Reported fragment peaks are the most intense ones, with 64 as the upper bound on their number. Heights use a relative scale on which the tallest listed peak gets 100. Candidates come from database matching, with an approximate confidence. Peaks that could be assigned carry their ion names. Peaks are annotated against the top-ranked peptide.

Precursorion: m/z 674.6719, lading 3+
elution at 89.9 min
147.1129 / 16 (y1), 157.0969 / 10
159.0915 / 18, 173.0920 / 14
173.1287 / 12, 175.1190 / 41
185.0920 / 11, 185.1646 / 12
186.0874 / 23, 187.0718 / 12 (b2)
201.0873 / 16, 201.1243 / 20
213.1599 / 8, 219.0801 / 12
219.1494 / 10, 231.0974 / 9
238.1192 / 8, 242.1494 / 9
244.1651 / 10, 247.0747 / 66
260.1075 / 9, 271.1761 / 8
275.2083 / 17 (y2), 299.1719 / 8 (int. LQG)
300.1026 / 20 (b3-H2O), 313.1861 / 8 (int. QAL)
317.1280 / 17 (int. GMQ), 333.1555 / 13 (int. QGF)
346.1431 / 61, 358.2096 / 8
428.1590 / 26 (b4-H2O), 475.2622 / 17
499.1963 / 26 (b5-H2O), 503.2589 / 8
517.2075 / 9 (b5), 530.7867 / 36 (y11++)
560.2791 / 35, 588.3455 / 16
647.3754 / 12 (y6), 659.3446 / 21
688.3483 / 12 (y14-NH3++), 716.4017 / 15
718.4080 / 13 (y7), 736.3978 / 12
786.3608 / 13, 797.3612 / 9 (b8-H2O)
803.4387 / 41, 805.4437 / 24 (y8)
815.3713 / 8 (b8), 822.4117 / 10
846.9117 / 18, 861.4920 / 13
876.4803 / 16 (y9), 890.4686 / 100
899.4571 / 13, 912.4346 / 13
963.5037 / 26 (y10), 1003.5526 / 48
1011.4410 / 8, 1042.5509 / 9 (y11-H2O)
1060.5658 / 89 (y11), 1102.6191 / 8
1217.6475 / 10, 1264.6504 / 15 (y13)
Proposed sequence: EGMQALQGFPSASAASVDKK (firm)
Molecular formula: C86H140N24O30S
Error: +2.5 ppm
Matched intensity: 35%
Bond coverage: 12 of 19
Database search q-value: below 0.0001
Species: Arabidopsis thaliana
Precursor neutral mass: 2020.994 Da

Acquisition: Material from Arabidopsis thaliana was analysed. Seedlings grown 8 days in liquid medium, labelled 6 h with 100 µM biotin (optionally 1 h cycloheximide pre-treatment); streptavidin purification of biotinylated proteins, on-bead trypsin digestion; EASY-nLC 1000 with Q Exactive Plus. Sample details: material: seedlings; time: 8 days growth, 6 h biotin labelling; medium: liquid medium; extract: streptavidin-purified biotinylated proteins, on-bead trypsin digest. Proteolysis: trypsin. Which instrument? Q Exactive Plus.